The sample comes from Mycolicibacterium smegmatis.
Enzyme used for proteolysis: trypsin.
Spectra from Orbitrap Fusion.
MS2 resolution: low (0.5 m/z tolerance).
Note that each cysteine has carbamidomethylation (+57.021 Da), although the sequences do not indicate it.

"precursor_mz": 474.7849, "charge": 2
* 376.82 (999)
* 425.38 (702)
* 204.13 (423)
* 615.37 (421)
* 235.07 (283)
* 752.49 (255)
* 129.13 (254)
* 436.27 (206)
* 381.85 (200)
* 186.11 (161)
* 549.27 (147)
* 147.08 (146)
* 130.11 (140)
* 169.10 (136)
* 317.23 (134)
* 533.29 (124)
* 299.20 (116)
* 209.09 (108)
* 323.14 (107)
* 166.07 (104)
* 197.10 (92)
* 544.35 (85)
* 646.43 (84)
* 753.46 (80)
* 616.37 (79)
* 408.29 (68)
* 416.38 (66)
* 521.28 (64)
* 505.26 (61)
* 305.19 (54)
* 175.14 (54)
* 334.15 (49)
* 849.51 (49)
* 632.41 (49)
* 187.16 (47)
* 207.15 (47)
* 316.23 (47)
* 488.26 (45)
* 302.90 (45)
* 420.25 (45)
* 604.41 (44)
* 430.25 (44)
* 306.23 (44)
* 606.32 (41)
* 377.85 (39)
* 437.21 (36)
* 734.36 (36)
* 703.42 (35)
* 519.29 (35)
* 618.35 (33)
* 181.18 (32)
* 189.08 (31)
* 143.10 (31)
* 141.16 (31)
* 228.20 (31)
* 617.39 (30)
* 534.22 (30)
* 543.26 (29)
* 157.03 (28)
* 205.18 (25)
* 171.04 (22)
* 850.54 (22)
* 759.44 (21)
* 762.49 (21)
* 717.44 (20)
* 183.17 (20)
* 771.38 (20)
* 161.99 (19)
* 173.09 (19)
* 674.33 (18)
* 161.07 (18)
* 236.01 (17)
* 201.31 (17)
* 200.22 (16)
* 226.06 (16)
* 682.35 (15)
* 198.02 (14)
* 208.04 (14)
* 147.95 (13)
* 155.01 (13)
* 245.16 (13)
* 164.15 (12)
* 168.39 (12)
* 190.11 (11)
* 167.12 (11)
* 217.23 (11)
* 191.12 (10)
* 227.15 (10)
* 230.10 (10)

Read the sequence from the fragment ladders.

Taking the precursor at m/z 474.7849 with its charge of 2+, we get a neutral mass of 947.555 Da.

y ladder (C-terminus first), start = water + proton (19.018):
y1 147.08: +128.06 = K/Q
y2 204.13: +57.05 = G
y3 317.23: +113.10 = L/I
y4 430.25: +113.02 = L/I
y5 544.35: +114.10 = N
y6 615.37: +71.02 = A
y7 752.49: +137.12 = H
y8 849.51: +97.02 = P
MH+ minus the last y ion: 99.05 = V

Start at 1.007 (a proton) and follow the b series from the N-terminus:
b2 197.10: +196.09 = a gap that fits P + V (order open)
b3 334.15: +137.05 = H
b5 519.29: +185.14 = a gap that fits A + N, or G + K/Q (order open)
b6 632.41: +113.12 = L/I
Beyond the last b ion, up to the whole peptide (MH+, less water): 298.14 = a gap (residues unknown)

The spectrum is assigned to VPHANLLGK, calculated mass 947.555 Da. Caveat: nothing in these steps tells L from I or K from Q.

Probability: 0.99
What each peak is: [(129.13, "y(1)-H2O+"), (147.08, "y(1)+"), (169.10, "a(2)+"), (186.11, "y(2)-H2O+"), (197.10, "b(2)+"), (204.13, "y(2)+"), (299.20, "y(3)-H2O+"), (316.23, "b(3)-H2O+"), (317.23, "y(3)+"), (334.15, "b(3)+"), (376.82, "y(7)++"), (425.38, "y(8)++"), (430.25, "y(4)+"), (519.29, "b(5)+"), (544.35, "y(5)+"), (615.37, "y(6)+"), (616.37, "y(6)+ iso1"), (632.41, "b(6)+"), (752.49, "y(7)+"), (753.46, "y(7)+ iso1"), (849.51, "y(8)+"), (850.54, "y(8)+ iso1")]